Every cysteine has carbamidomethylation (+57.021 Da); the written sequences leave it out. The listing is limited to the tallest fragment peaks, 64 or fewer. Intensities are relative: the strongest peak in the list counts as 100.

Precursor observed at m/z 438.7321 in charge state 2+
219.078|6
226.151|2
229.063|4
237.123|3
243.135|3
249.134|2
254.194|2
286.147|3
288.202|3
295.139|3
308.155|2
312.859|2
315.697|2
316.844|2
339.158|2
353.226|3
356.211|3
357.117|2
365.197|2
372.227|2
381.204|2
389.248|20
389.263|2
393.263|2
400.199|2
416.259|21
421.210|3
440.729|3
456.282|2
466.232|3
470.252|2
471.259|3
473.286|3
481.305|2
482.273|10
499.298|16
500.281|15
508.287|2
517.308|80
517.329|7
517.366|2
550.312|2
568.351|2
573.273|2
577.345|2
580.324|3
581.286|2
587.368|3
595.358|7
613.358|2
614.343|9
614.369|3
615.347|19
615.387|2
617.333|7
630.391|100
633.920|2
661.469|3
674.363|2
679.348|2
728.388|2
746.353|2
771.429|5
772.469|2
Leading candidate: DMIQTLR
Conf.: confident
Modifications: none | Molecular formula: C36H65N11O12S | Calculated mass: 875.4535 Da | Error: -4.4 ppm | Protein: Ribosome-binding ATPase YchF (ychF, A0A0H3C709) | Residues: 159-165 | Protein's organism: Caulobacter vibrioides | Observed mass: 875.450 Da | Order not shown by the fragments: D1-M2, L6-R7
Peak assignments:
- a2+, 219.08
- b2-H2O+, 229.06
- y2+, 288.20
- y5++, 315.70
- y3-NH3+, 372.23
- y3+, 389.25
- int. IQTL, 456.28
- y4-H2O+, 499.30
- y4-NH3+, 500.28
- y4+, 517.31
- y5-NH3+, 613.36
- y5+, 630.39

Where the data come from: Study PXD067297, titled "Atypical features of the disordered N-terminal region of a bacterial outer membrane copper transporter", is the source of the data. The sample material stems from Caulobacter vibrioides NA1000. The proteins underwent trypsin digestion. Source instrument: timsTOF Pro.